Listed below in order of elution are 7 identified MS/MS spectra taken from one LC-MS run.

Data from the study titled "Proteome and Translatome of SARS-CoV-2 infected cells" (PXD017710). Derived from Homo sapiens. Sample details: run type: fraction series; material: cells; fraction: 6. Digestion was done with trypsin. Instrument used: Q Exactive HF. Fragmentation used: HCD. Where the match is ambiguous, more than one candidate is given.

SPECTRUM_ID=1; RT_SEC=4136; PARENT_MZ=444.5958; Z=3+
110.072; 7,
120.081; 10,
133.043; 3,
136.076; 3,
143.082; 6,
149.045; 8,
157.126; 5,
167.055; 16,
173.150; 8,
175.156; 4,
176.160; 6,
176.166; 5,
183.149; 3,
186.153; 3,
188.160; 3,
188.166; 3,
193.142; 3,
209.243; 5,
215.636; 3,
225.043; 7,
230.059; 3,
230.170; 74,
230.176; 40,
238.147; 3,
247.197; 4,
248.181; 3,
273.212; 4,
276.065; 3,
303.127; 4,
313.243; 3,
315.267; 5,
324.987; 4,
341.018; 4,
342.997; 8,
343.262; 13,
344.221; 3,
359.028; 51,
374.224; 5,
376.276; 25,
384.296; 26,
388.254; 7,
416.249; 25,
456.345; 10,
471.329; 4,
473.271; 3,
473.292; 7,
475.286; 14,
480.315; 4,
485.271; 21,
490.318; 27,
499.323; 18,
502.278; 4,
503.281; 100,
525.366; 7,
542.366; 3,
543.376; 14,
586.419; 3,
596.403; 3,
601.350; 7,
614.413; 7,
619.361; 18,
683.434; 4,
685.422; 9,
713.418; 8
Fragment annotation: 376.276 y1 +K[TMT6plex], 490.318 y2 +N, 619.361 y3 +E, 416.249 b1 +[TMT6plex]-W, 503.281 b2 +S, 713.418 b4 +PL, 473.292 y2-NH3, 601.350 y3-H2O, 485.271 b2-H2O, 388.254 a1, 475.286 a2, 685.422 a4, 230.170 whole tag
Peptide candidates:
  [TMT6plex]-WSPLENK[TMT6plex] - strong
Modified residues: a TMT 6/10/11-plex tag on the N-terminus and a TMT 6/10/11-plex tag on K7
Calculated monoisotopic mass: 1330.7651 Da
Precursor error: +0.4 ppm
Backbone bonds with an ion: 5 of 6
Taxon: Homo sapiens
Order not shown by the fragments: P3-L4

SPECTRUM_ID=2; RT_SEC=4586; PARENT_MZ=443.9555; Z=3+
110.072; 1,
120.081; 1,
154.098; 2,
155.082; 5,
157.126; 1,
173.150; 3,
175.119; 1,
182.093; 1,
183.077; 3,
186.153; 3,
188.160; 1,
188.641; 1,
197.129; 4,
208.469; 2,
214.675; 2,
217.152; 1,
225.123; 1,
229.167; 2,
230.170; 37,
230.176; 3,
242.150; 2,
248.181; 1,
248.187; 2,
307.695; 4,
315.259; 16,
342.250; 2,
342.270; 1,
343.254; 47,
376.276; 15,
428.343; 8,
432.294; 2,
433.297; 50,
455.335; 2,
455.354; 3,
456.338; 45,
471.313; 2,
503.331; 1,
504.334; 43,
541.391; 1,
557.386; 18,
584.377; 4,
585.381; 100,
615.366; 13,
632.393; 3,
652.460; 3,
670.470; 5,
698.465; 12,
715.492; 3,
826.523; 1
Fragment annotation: 376.276 y1 +K[TMT6plex], 188.641 y1++, 433.297 y2 +G, 217.152 y2++, 504.334 y3 +A, 632.393 y4 +Q, 343.254 b1 +[TMT6plex]-L, 456.338 b2 +I, 585.381 b3 +E, 698.465 b4 +L, 826.523 b5 +Q, 615.366 y4-NH3, 315.259 a1, 428.343 a2, 557.386 a3, 670.470 a4, 242.150 internal-LQ, 230.170 whole tag
Peptide candidates:
  [TMT6plex]-LIELQAGK[TMT6plex] - very strong
Modified residues: a TMT 6/10/11-plex tag on the N-terminus and a TMT 6/10/11-plex tag on K8
Calculated monoisotopic mass: 1328.8433 Da
Precursor error: +1.0 ppm
Backbone bonds with an ion: 7 of 7
Taxon: Homo sapiens
Order not shown by the fragments: none

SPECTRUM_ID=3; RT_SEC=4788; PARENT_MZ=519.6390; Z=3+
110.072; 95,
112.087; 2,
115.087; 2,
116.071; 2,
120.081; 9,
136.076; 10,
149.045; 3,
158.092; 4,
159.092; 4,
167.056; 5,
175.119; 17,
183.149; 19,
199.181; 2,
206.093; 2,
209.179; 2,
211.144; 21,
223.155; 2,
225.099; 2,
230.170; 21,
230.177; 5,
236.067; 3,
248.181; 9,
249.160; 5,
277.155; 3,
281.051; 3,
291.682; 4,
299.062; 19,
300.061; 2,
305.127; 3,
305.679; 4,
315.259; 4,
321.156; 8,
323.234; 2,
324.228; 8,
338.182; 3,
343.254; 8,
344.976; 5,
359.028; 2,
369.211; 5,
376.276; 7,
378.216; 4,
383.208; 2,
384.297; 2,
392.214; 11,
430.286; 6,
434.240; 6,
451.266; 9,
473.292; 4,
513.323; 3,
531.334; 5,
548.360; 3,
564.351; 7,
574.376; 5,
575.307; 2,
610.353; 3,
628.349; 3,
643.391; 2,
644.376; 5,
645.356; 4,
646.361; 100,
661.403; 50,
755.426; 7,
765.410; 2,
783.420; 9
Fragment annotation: 175.119 y1 +R, 338.182 y2 +Y, 451.266 y3 +L, 564.351 y4 +I, 661.403 y5 +P, 343.254 b1 +[TMT6plex]-L, 430.286 b2 +S, 531.334 b3 +T, 646.361 b4 +D, 783.420 b5 +H, 392.214 b5++, 158.092 y1-NH3, 321.156 y2-NH3, 434.240 y3-NH3, 644.376 y5-NH3, 513.323 b3-H2O, 628.349 b4-H2O, 765.410 b5-H2O, 383.208 b5-H2O++, 315.259 a1, 755.426 a5, 183.149 internal-IP-CO, 211.144 internal-IP, 249.160 internal-LY-CO, 277.155 internal-LY, 324.228 internal-IPI, 110.072 H immonium, 112.087 R-NH3 immonium, 136.076 Y immonium, 230.170 whole tag
Peptide candidates:
  [TMT6plex]-LSTDHIPILYR - very strong
Modified residues: a TMT 6/10/11-plex tag on the N-terminus
Calculated monoisotopic mass: 1555.8925 Da
Precursor error: +1.7 ppm
Backbone bonds with an ion: 10 of 10
Taxon: Homo sapiens
Order not shown by the fragments: none

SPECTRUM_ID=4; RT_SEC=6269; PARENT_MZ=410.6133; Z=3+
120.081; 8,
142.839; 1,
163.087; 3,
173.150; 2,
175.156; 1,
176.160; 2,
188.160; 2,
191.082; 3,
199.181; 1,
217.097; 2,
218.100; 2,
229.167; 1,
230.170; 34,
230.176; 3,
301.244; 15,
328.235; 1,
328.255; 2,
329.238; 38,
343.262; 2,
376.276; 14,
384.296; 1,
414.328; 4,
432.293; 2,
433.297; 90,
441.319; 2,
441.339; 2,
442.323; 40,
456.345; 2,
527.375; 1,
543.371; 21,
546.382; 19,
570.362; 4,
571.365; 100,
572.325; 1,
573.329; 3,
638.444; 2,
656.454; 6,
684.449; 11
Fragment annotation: 376.276 y1 +K[TMT6plex], 433.297 y2 +G, 546.382 y3 +L, 329.238 b1 +[TMT6plex]-V, 442.323 b2 +L, 571.365 b3 +E, 684.449 b4 +I, 301.244 a1, 414.328 a2, 543.371 a3, 656.454 a4, 230.170 whole tag
Peptide candidates:
  [TMT6plex]-VLEILGK[TMT6plex] - very strong
Modified residues: a TMT 6/10/11-plex tag on the N-terminus and a TMT 6/10/11-plex tag on K7
Calculated monoisotopic mass: 1228.8161 Da
Precursor error: +1.6 ppm
Backbone bonds with an ion: 6 of 6
Taxon: Homo sapiens
Order not shown by the fragments: none

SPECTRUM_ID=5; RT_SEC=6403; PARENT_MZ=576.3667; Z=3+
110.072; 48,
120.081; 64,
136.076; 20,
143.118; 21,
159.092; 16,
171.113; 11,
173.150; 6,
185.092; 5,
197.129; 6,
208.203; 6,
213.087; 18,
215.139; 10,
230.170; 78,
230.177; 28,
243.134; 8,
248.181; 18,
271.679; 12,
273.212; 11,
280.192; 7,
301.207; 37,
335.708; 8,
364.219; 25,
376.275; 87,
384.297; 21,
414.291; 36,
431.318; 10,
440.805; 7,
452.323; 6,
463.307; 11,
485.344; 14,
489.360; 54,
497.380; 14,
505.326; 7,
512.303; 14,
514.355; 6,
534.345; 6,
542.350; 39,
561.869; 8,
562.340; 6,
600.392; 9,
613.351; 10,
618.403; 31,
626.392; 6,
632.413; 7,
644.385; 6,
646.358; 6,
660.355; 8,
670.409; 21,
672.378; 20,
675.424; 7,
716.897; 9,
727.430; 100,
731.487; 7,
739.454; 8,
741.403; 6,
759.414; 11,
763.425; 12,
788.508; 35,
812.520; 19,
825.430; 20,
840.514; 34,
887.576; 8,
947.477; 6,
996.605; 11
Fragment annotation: 376.275 y1 +K[TMT6plex], 489.360 y2 +L, 618.403 y3 +E, 731.487 y4 +L, 788.508 y5 +G, 887.576 y6 +V, 301.207 b1 +[TMT6plex]-A, 414.291 b2 +L, 542.350 b3 +Q, 670.409 b4 +Q, 727.430 b5 +G, 840.514 b6 +L, 996.605 b8 +VG, 600.392 y3-H2O, 273.212 a1, 514.355 a3, 812.520 a6, 143.118 internal-GL-CO, 171.113 internal-GL, 215.139 internal-LE-CO, 243.134 internal-LE, 230.170 whole tag
Peptide candidates:
  [TMT6plex]-ALQQGLVGLELK[TMT6plex] - very strong
Modified residues: a TMT 6/10/11-plex tag on the N-terminus and a TMT 6/10/11-plex tag on K12
Calculated monoisotopic mass: 1726.0759 Da
Precursor error: +1.4 ppm
Backbone bonds with an ion: 11 of 11
Taxon: Homo sapiens
Order not shown by the fragments: none

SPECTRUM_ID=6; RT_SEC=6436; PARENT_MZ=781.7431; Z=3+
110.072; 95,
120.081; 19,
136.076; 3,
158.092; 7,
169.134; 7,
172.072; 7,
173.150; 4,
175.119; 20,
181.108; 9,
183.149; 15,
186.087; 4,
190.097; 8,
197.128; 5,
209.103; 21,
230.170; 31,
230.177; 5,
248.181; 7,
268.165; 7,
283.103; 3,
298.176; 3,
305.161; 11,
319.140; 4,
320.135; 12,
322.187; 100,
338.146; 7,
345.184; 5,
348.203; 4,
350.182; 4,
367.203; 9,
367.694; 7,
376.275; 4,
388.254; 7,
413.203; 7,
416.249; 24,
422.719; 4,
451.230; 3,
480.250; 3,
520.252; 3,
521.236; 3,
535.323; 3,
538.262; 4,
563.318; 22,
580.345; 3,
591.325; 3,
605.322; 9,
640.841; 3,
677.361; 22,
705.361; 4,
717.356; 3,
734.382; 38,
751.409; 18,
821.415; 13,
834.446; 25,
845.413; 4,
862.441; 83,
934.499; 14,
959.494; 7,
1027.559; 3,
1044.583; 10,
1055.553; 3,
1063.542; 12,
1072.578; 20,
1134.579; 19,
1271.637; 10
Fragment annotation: 175.119 y1 +R, 322.187 y2 +F, 538.262 y4 +TD, 367.694 y6++ +PV, 821.415 y7 +S, 934.499 y8 +L, 1063.542 y9 +E, 1134.579 y10 +A, 1271.637 y11 +H, 416.249 b1 +[TMT6plex]-W, 563.318 b2 +F, 677.361 b3 +N, 734.382 b4 +G, 862.441 b5 +Q, 959.494 b6 +P, 1072.578 b7 +I, 605.322 b8++ +H, 640.841 b9++ +A, 705.361 b10++ +E, 158.092 y1-NH3, 305.161 y2-NH3, 520.252 y4-H2O, 521.236 y4-NH3, 717.356 b4-NH3, 845.413 b5-NH3, 1055.553 b7-NH3, 388.254 a1, 535.323 a2, 834.446 a5, 1044.583 a7, 169.134 internal-PV-CO, 172.072 internal-NG, 181.108 internal-HA-CO, 186.087 internal-GQ, 197.128 internal-PV, 209.103 internal-HA, 298.176 internal-LSP, 319.140 internal-FNG, 320.135 internal-HAE-H2O, 338.146 internal-HAE, 348.203 internal-PIH, 413.203 internal-PVTD, 451.230 internal-IHAE, 110.072 H immonium, 120.081 F immonium, 230.170 whole tag
Peptide candidates:
  [TMT6plex]-WFNGQPIHAELSPVTDFR - very strong
Modified residues: a TMT 6/10/11-plex tag on the N-terminus
Calculated monoisotopic mass: 2342.2011 Da
Precursor error: +2.7 ppm
Backbone bonds with an ion: 15 of 17
Taxon: Homo sapiens
Order not shown by the fragments: P13-V14, T15-D16

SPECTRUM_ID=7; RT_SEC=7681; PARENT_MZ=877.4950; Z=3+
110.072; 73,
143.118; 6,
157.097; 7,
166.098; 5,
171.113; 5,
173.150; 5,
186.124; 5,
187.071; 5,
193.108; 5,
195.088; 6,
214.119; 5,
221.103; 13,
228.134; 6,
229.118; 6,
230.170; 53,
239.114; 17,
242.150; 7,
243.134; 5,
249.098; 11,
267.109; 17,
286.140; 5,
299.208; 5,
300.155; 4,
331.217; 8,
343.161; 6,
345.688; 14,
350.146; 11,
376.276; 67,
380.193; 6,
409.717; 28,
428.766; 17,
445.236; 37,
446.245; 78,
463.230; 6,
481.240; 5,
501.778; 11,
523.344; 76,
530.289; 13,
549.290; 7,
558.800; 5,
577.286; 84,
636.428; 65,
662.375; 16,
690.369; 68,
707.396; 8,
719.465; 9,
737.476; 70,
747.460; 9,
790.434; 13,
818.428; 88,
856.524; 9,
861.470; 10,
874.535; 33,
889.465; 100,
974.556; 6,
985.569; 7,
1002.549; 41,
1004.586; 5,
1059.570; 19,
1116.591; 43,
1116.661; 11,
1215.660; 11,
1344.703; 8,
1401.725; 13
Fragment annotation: 376.276 y1 +K[TMT6plex], 523.344 y2 +F, 636.428 y3 +L, 737.476 y4 +T, 874.535 y5 +H, 1116.661 y7 +LE, 331.217 b1 +[TMT6plex]-T, 446.245 b2 +D, 577.286 b3 +M, 690.369 b4 +I, 818.428 b5 +Q, 889.465 b6 +A, 1002.549 b7 +L, 1059.570 b8 +G, 1116.591 b9 +G, 1215.660 b10 +V, 1344.703 b11 +E, 1401.725 b12 +G, 719.465 y4-H2O, 856.524 y5-H2O, 428.766 y5-H2O++, 985.569 y6-H2O, 549.290 a3, 662.375 a4, 790.434 a5, 861.470 a6, 974.556 a7, 143.118 internal-LG-CO, 157.097 internal-GV, 171.113 internal-LG, 187.071 internal-EG, 214.119 internal-GGV, 221.103 internal-HT-H2O, 228.134 internal-LGG, 229.118 internal-VE, 239.114 internal-HT, 242.150 internal-IQ, 243.134 internal-LE, 249.098 internal-EH-H2O, 267.109 internal-EH, 286.140 internal-GVE, 300.155 internal-EGI, 343.161 internal-GGVE, 380.193 internal-LEH, 481.240 internal-LEHT, 110.072 H immonium, 230.170 whole tag
Peptide candidates:
  [TMT6plex]-TDMIQALGGVEGILEHTLFK[TMT6plex] - very strong
Modified residues: a TMT 6/10/11-plex tag on the N-terminus and a TMT 6/10/11-plex tag on K20
Calculated monoisotopic mass: 2629.4555 Da
Precursor error: +2.9 ppm
Backbone bonds with an ion: 18 of 19
Taxon: Homo sapiens
Order not shown by the fragments: L14-E15